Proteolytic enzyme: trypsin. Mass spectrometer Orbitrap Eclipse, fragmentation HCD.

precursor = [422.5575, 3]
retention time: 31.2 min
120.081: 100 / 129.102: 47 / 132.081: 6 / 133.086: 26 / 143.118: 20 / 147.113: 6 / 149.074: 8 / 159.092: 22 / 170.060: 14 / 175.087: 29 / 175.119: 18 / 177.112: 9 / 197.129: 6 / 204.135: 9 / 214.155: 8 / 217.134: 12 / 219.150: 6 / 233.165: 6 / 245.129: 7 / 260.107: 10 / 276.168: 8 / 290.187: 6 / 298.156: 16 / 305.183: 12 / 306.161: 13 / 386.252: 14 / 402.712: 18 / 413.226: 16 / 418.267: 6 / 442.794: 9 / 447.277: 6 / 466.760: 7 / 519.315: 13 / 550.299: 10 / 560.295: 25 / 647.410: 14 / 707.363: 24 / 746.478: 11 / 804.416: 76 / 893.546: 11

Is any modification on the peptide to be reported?
No reportable modification.

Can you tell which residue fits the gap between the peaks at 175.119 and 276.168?
A difference of 101.049 is observed; it matches threonine (T), residue mass 101.048.

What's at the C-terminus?
Arginine, R.

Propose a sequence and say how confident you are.
1. FWKPFFHTR (firm)

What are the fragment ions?
120.081: immonium F
804.416: y6
560.295: y4
707.363: y5
159.092: immonium W
175.119: y1
402.712: y6(2+)
413.226: y3
306.161: a2
217.134: PF-CO internal
276.168: y2
245.129: PF internal
466.760: y7(2+)

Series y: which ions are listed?
y1, y2, y3, y4, y5, y6 and y7.

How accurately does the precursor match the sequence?
The theoretical m/z is 422.5575, which gives an error of +0.1 ppm.